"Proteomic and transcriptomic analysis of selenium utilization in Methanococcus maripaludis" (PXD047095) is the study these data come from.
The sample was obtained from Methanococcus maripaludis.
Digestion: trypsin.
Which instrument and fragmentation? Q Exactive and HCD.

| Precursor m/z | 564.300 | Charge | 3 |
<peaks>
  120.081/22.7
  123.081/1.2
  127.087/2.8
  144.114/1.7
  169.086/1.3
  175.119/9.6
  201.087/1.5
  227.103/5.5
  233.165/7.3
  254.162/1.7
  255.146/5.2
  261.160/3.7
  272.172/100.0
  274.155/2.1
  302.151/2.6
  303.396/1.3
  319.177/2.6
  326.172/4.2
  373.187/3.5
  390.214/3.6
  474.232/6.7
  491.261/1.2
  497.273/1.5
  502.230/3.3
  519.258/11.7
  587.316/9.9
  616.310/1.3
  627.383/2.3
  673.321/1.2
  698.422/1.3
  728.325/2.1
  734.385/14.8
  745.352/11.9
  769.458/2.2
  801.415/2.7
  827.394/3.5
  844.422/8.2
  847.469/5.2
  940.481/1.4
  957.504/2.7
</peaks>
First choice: [Carbamyl]-KFAEPEVLFLSDPR 70% or K[Carbamyl]FAEPEVLFLSDPR 15%
Same sequence; the site is what is uncertain.
Source protein: Small ribosomal subunit protein uS2 (rps2, Q6LZG2) | Location: 109-122 | Protein's organism: Methanococcus maripaludis | Measured neutral mass: 1689.878 Da
Assigned peaks for the leading candidate: y1 +R at 175.119, y2 +P at 272.172, y4 +SD at 474.232, y5 +L at 587.316, y6 +F at 734.385, y7 +L at 847.469, b2 +[Carbamyl]-KF at 319.177, b3 +A at 390.214, b4 +E at 519.258, b5 +P at 616.310, b6 +E at 745.352, b7 +V at 844.422, b8 +L at 957.504, y2-18 at 254.162, y2-17 at 255.146, b2-17 at 302.151, b3-17 at 373.187, b4-17 at 502.230, b6-17 at 728.325, b7-17 at 827.394, b8-17 at 940.481, a1 at 144.114, a4 at 491.261, AE internal at 201.087, EP internal at 227.103, LF-28 internal at 233.165, LF internal at 261.160, PEV internal at 326.172, imm(F) at 120.081